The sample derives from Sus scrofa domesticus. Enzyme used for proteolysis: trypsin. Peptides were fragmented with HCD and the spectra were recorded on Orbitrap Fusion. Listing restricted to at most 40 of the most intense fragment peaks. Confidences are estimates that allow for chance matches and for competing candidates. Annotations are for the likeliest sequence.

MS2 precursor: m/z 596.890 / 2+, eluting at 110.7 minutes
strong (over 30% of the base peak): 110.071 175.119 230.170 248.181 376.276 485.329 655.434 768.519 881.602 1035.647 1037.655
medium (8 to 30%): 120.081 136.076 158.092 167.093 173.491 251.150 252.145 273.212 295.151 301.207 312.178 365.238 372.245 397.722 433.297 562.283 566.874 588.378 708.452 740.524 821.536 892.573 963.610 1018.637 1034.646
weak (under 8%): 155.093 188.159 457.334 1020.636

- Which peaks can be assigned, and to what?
  110.071 (imm. H); 158.092 (y1-17); 175.119 (y1); 230.170 (whole tag); 251.150 (int(LH)); 273.212 (a1); 295.151 (y2-17); 301.207 (b1); 312.178 (y2); 372.245 (b2); 457.334 (a3); 485.329 (b3); 588.378 (precursor-17^2); 655.434 (b5); 708.452 (y6); 740.524 (a6); 768.519 (b6); 821.536 (y7); 881.602 (b7); 892.573 (y8)

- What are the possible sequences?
  1) [TMT6plex]-AALLGLLHR (prob. 0.99)

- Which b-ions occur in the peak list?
  b1, b2, b3, b5, b6 and b7.